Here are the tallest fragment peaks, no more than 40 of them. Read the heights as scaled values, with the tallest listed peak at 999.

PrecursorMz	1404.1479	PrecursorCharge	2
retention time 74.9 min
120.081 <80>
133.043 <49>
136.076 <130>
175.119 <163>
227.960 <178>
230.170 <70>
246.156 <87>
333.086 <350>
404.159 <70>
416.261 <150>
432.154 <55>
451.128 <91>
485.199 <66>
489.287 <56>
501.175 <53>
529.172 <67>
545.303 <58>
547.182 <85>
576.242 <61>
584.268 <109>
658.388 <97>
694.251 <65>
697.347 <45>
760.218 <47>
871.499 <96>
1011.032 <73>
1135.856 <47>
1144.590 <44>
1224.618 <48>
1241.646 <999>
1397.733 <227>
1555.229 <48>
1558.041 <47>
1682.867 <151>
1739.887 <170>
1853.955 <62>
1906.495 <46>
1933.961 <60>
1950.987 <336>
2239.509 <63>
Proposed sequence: C[Carbamidomethyl]GDVDFYPNGPSTGVPGSENVIEAVAR (confidence 99%)
PTMs: carbamidomethylation on C1; Elemental formula: C120H183N33O43S; Precursor mass error: -2.0 ppm
Ions assigned: 120.08 -> immonium F | 133.04 -> a(1) | 136.08 -> immonium Y | 175.12 -> y(1) | 246.16 -> y(2) | 333.09 -> b(3) | 404.16 -> a(4) | 416.26 -> y(4) | 432.15 -> b(4) | 485.20 -> int PGSEN | 529.17 -> b(5)-H2O | 545.30 -> y(5) | 547.18 -> b(5) | 584.27 -> int PGSENV | 658.39 -> y(6) | 694.25 -> b(6) | 871.50 -> y(8) | 1144.59 -> y(11) | 1224.62 -> y(12)-NH3 | 1241.65 -> y(12) | 1397.73 -> y(14) | 1682.87 -> y(17) | 1739.89 -> y(18) | 1933.96 -> y(20)-NH3 | 1950.99 -> y(20)

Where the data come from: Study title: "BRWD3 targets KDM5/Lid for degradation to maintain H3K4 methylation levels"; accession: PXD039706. The sample originates from Drosophila melanogaster. The digestion used trypsin. Instrument = Orbitrap Fusion; fragmentation = HCD.